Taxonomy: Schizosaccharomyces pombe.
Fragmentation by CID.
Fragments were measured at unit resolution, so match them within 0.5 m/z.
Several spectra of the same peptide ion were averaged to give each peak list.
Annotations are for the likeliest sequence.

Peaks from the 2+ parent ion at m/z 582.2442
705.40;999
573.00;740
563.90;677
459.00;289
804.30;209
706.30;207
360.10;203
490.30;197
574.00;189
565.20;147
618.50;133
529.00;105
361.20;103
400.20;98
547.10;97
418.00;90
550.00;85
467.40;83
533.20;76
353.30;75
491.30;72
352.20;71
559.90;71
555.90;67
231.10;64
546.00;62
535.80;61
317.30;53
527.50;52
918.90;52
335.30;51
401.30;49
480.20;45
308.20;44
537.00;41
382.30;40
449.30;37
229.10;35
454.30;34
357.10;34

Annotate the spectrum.
705.40	y6
573.00	prec-18^2
459.00	b4
804.30	y7
706.30	y6 iso1
360.10	b3
490.30	y4
618.50	y5
467.40	y8^2
353.30	y6^2
491.30	y4 iso1
231.10	b2
229.10	y2-17

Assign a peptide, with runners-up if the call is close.
DDEVSQEDAR
Chance of being right: 99%

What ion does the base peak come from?
Ion y6 is the peak at m/z 705.40: the last 6 residues (SQEDAR), charge 1+.